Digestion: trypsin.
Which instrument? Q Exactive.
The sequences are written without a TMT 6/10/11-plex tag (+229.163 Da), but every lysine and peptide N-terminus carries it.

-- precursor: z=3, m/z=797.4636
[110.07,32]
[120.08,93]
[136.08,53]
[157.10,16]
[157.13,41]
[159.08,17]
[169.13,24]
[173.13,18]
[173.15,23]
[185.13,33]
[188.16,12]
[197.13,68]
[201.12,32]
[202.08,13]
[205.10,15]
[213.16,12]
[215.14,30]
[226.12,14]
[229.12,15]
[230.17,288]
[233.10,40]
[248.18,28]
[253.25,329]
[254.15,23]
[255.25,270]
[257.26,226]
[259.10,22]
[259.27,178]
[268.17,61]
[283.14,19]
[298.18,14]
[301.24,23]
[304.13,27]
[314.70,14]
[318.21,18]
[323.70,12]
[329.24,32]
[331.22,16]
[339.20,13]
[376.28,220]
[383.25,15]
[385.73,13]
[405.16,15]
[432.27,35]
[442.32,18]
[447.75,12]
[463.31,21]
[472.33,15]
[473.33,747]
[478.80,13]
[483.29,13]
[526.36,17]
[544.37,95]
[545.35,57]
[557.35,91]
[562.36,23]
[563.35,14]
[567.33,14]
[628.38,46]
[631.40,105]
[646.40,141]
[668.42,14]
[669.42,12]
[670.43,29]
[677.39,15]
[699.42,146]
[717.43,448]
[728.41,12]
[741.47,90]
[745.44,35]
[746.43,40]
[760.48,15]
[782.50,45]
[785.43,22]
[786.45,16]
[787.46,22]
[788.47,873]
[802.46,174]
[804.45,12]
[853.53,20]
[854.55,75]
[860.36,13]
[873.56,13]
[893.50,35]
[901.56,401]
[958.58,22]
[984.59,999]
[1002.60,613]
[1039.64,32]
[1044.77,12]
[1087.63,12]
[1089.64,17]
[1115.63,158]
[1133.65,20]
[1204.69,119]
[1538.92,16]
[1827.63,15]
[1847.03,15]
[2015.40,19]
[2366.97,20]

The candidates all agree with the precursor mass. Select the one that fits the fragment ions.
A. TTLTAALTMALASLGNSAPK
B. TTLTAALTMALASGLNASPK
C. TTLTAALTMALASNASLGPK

A - TTLTAALTMALASLGNSAPK.

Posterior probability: 99%
Matched peaks: 984.59 is b8-H2O; 788.47 is b6; 473.33 is y2; 1002.60 is b8; 717.43 is b5; 901.56 is b7; 230.17 is cleaved tag; 376.28 is y1; 802.46 is y6; 1115.63 is b9-H2O; 699.42 is b5-H2O; 646.40 is b4; 1204.69 is b10; 631.40 is y4; 544.37 is y3; 197.13 is TL-H2O internal; 545.35 is b3; 628.38 is b4-H2O; 157.13 is AL-CO internal; 233.10 is TM internal; 745.44 is y5; 432.27 is b2; 185.13 is AL internal; 201.12 is SL internal; 215.14 is TL internal; 304.13 is TMA internal; 785.43 is y6-NH3; 259.10 is GNS internal; 1133.65 is b9; 173.13 is SL-CO internal; 526.36 is y3-H2O; 159.08 is AS internal; 331.22 is b1; 760.48 is a6; 205.10 is TM-CO internal; 202.08 is NS internal; 873.56 is a7; 728.41 is y5-NH3